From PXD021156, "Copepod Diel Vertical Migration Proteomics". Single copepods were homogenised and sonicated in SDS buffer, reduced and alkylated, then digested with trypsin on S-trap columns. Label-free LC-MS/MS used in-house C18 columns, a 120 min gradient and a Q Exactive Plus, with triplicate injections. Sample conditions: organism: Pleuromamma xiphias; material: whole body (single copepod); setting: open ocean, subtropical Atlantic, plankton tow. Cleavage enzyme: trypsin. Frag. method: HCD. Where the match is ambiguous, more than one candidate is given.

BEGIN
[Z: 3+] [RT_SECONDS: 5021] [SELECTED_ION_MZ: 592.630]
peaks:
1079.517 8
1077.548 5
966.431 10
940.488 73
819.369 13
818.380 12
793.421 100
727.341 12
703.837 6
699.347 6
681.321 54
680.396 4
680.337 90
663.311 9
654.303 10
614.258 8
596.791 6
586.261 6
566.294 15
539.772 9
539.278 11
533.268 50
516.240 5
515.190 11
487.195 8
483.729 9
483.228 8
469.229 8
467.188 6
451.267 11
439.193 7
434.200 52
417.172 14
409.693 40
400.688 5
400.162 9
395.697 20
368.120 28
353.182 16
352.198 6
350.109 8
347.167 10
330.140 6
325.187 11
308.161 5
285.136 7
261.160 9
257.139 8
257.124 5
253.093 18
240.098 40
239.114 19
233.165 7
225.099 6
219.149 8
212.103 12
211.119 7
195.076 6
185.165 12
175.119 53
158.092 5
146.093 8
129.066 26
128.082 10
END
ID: QQLVDDHFLFVSGDR - firm, 99%
Modified residues: none | Share of listed intensity explained: 82% | Bond coverage: 12 of 14
Peak assignments:
793.421,y7
680.337,y6
940.488,y8
681.321,b6-H2O
175.119,y1
434.200,y4
533.268,y5
240.098,b2-NH3
409.693,b7-H2O^2+
368.120,int(DDH)
239.114,b2-H2O
253.093,int(DH)
353.182,b3-NH3
566.294,b5-H2O
417.172,y4-NH3
819.369,b7-NH3
818.380,b7-H2O
539.278,y9^2+
451.267,b4-H2O
515.190,int(DDHF)
347.167,y3
966.431,b8-NH3
654.303,y11^2+
483.729,b8-H2O^2+ iso1
261.160,int(FL)
400.162,int(DHF)
539.772,b9-H2O^2+
663.311,y6-NH3
257.139,int(HF-CO)
483.228,b8-H2O^2+
1079.517,b9-NH3
233.165,int(FL-CO)
285.136,int(HF)
596.791,y10^2+
703.837,y12^2+
330.140,y3-NH3
225.099,int(DH-CO)
467.188,int(VDDH)
352.198,b3-H2O
1077.548,y9
158.092,y1-NH3
516.240,y5-NH3
257.124,b2